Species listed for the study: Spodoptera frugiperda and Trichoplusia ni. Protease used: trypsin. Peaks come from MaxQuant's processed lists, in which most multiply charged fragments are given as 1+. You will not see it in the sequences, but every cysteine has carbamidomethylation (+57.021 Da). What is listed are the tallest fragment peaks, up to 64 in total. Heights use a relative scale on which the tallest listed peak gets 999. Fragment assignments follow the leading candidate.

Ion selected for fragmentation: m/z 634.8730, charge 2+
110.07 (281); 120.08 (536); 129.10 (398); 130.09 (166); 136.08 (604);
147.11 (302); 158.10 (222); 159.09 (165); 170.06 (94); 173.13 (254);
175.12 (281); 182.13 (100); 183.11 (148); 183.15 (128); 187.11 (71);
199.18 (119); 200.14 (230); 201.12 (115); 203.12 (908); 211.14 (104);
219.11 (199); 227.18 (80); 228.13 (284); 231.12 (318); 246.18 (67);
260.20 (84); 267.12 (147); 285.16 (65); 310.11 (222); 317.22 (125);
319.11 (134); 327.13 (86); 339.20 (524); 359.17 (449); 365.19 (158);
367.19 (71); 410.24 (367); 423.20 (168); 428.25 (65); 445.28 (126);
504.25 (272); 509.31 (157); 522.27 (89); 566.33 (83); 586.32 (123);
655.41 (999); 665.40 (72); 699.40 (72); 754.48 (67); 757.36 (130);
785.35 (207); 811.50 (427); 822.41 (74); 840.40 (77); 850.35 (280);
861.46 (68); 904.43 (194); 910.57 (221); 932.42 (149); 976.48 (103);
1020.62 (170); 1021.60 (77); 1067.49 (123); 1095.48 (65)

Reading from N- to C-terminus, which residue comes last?
K, lysine.

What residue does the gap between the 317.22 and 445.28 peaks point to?
The step is 128.06; glutamine (Q) has residue mass 128.06 and matches it.

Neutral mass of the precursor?
(m/z − 1.00728) × 2 = 1267.731 Da.

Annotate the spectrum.
147.11 [y1 +K] | 246.18 [y2 +V] | 317.22 [y3 +A] | 445.28 [y4 +Q] | 655.41 [y6 +PL] | 754.48 [y7 +V] | 811.50 [y8 +G] | 910.57 [y9 +V] | 231.12 [b2 +MV] | 359.17 [b3 +Q] | 129.10 [y1-H2O] | 130.09 [y1-NH3] | 428.25 [y4-NH3] | 1021.60 [y10-NH3] | 203.12 [a2] | 285.16 [int QVG] | 339.20 [int PLQ] | 410.24 [int PLQA] | 509.31 [int PLQAV]

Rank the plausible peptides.
MVQVGVPLQAVK
Confidence in the match: firm

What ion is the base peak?
At m/z 655.41: y6, corresponding to the last 6 residues (PLQAVK), charge 1+.

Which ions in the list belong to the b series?
b2 and b3.